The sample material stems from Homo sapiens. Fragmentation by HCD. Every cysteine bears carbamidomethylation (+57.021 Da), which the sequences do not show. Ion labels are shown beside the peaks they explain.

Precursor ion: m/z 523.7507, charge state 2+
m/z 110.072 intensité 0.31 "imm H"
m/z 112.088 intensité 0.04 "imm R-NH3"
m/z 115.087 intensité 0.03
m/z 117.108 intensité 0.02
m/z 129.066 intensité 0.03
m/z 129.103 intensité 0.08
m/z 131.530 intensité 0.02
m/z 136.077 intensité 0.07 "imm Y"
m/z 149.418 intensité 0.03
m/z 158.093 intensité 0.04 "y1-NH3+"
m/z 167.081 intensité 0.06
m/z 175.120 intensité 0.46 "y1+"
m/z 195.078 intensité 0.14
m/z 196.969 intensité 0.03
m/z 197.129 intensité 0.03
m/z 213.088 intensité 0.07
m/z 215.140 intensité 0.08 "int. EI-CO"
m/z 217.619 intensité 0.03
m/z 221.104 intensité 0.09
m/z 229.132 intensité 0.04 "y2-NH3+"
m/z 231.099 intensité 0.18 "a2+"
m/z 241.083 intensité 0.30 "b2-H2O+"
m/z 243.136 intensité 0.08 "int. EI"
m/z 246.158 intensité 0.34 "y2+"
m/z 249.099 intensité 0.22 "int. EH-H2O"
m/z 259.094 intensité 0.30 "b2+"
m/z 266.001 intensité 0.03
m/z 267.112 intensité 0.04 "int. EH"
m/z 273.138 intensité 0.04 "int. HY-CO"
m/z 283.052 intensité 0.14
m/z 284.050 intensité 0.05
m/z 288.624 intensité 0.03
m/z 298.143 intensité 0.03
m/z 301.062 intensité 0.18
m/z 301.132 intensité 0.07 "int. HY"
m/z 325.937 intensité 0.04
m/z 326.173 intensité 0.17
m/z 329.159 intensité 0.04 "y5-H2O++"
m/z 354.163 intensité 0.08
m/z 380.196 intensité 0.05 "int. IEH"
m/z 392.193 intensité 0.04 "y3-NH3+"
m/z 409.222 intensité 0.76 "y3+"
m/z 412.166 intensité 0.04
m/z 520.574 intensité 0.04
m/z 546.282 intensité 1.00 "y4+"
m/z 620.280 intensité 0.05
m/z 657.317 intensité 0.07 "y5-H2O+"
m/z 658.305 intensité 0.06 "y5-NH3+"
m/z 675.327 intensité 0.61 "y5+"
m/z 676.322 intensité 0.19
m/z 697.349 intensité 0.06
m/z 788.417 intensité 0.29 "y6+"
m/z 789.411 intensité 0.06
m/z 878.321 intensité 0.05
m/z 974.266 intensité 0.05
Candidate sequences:
1. EEIEHYAR - 99%
Calculated mass: 1045.4829 Da
Explained intensity: 74%
Bond coverage: 6 of 7